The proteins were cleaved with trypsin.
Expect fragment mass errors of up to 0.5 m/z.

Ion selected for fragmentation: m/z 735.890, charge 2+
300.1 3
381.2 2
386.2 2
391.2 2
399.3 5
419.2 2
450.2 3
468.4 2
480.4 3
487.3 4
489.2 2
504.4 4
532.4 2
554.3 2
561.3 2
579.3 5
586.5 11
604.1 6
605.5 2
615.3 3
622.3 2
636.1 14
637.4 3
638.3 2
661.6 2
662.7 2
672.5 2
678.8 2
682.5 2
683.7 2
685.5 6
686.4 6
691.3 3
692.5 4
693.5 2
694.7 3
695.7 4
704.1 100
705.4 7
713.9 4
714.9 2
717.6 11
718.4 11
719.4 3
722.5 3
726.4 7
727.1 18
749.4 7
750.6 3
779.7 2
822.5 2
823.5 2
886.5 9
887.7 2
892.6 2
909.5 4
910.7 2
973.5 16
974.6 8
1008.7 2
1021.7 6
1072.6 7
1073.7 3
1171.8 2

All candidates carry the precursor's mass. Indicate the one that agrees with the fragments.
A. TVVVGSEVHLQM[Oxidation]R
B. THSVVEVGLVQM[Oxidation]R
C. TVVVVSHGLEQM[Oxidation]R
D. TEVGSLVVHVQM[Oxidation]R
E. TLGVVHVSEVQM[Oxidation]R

Option C: TVVVVSHGLEQM[Oxidation]R. Matching the b and y ions to the spectrum gives 10 for A, 5 for B, 18 for C, 4 for D and 3 for E.

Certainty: near certain, 99%
Interpreted peaks: 399.3 (b4), 450.2 (y3), 480.4 (b5-H2O), 487.3 (y8++), 579.3 (y4), 586.5 (y10++), 636.1 (y11++), 685.5 (y12++), 692.5 (y5), 693.5 (y5 iso1), 722.5 (b7), 727.1 (p-H2O++), 749.4 (y6), 886.5 (y7), 887.7 (y7 iso1), 892.6 (b9), 973.5 (y8), 974.6 (y8 iso1), 1021.7 (b10), 1072.6 (y9), 1073.7 (y9 iso1), 1171.8 (y10)